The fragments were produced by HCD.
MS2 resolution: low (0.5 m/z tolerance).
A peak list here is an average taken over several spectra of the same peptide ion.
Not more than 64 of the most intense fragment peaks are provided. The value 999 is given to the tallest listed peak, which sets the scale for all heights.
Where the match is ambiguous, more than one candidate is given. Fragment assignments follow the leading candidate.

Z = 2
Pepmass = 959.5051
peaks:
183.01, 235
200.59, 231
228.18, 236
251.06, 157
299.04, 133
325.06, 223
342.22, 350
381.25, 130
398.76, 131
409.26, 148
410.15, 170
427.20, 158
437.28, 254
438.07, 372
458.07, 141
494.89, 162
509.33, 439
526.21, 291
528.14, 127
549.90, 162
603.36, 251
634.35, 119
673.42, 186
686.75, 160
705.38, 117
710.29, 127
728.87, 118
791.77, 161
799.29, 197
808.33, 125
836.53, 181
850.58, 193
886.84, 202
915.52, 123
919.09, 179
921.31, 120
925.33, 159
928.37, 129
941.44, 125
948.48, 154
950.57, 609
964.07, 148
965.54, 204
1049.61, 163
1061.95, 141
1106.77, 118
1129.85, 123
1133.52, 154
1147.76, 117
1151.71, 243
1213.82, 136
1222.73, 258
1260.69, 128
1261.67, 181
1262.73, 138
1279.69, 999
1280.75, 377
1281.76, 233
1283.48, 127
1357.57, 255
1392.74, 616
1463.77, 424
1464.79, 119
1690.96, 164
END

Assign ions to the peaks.
y12 at 1279.69; y13 at 1392.74; precursor-H2O++ at 950.57; b5-NH3 at 509.33; y14 at 1463.77; y12 iso1 at 1280.75; b3 at 342.22; b5 at 526.21; y11 at 1222.73; b4-H2O at 437.28; y10 at 1151.71; b2 at 228.18; y8 at 965.54; y7 at 850.58; y12-H2O at 1261.67; b9-H2O at 836.53; y16 at 1690.96; y8-NH3 at 948.48; y12-H2O iso1 at 1262.73; y3 at 381.25; y14 iso1 at 1464.79; y6-NH3 at 705.38

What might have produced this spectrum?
{"QVNIAIGASVDQINNYAK": "very high"}